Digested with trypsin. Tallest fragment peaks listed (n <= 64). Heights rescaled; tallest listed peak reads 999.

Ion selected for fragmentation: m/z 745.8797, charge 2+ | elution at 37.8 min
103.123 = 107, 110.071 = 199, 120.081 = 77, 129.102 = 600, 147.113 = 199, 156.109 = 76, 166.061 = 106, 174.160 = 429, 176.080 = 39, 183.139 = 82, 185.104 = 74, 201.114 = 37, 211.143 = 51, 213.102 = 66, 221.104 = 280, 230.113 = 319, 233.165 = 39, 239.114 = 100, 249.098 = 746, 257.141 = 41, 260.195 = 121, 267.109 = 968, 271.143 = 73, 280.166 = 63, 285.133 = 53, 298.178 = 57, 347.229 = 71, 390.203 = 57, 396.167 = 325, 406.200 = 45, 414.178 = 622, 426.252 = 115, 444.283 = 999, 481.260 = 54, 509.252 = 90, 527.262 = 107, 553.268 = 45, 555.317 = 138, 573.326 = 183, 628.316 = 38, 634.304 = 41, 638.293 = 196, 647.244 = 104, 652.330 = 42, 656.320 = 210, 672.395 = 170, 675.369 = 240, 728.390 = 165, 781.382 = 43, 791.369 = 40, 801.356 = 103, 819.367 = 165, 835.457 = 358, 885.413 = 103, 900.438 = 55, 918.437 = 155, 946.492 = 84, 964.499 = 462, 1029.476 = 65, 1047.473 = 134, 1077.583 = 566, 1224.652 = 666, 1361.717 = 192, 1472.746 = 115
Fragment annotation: 147.113 = y1+; 260.195 = y2+; 347.229 = y3+; 444.283 = y4+; 573.326 = y5+; 672.395 = y6+; 835.457 = y7+; 964.499 = y8+; 1077.583 = y9+; 1224.652 = y10+; 1361.717 = y11+; 267.109 = b2+; 414.178 = b3+; 527.262 = b4+; 819.367 = b6+; 918.437 = b7+; 1047.473 = b8+; 129.102 = y1-H2O+; 555.317 = y5-H2O+; 946.492 = y8-H2O+; 249.098 = b2-H2O+; 396.167 = b3-H2O+; 509.252 = b4-H2O+; 638.293 = b5-H2O+; 801.356 = b6-H2O+; 1029.476 = b8-H2O+; 239.114 = a2+; 791.369 = a6+; 257.141 = int. HF-CO; 280.166 = int. PSL-H2O; 285.133 = int. HF; 298.178 = int. PSL; 390.203 = int. FLE; 406.200 = int. LEY; 553.268 = int. FLEY; 110.071 = H immonium; 120.081 = F immonium
Possible sequences:
  EHFLEYVEPSLK [0.99]
Calculated mass: 1489.7453 Da; Error: -0.3 ppm; Bond coverage: 11 of 11; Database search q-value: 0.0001; Measured neutral mass: 1489.745 Da